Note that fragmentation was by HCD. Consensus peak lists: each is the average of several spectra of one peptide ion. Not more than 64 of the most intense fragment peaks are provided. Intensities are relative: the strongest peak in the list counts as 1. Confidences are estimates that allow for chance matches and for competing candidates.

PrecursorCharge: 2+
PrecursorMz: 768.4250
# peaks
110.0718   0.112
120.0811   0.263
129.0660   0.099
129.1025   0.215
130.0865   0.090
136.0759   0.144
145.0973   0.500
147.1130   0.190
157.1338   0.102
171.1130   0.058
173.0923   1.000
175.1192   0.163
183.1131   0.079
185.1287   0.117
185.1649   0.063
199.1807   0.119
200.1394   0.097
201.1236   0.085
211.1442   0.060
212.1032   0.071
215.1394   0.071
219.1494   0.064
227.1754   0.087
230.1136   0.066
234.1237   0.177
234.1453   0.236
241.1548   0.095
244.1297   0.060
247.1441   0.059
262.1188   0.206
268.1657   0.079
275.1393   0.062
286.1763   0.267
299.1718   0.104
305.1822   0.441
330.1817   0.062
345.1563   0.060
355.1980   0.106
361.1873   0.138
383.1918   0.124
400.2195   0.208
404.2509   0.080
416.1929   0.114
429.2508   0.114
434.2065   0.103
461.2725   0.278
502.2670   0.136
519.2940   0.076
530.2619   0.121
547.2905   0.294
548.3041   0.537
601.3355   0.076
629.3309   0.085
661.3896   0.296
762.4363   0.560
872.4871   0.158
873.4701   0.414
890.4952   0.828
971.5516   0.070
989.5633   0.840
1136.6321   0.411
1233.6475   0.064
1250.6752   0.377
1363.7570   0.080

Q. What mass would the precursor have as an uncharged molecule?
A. M = (m/z − 1.00728) × 2 = 1534.835 Da.

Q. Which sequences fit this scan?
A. TALNFVQTLSGVASK
How sure: 0.99

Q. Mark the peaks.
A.
120.0811 immonium F
129.1025 y1-18
130.0865 y1-17
145.0973 a2
147.1130 y1
157.1338 internal-AL-28
171.1130 internal-VA
173.0923 b2
183.1131 internal-LS-18
185.1287 internal-AL
201.1236 internal-LS
212.1032 internal-QT-18
215.1394 internal-TL
219.1494 internal-FV-28
230.1136 internal-QT
234.1237 internal-NF-28
234.1453 y2
244.1297 internal-SGV
247.1441 internal-FV
262.1188 internal-NF
268.1657 b3-18
286.1763 b3
299.1718 internal-ALN
305.1822 y3
361.1873 internal-NFV
383.1918 b4-17
400.2195 b4
404.2509 y4
461.2725 y5
519.2940 a5
530.2619 b5-17
547.2905 b5
548.3041 y6
629.3309 b6-17
661.3896 y7
762.4363 y8
872.4871 y9-18
873.4701 y9-17
890.4952 y9
989.5633 y10
1136.6321 y11
1233.6475 y12-17
1250.6752 y12
1363.7570 y13

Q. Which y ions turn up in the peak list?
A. y1, y2, y3, y4, y5, y6, y7, y8, y9, y10, y11, y12 and y13.

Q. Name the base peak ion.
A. The ion b2 gives the peak at m/z 173.0923; it corresponds to the first 2 residues (TA), charge 1+.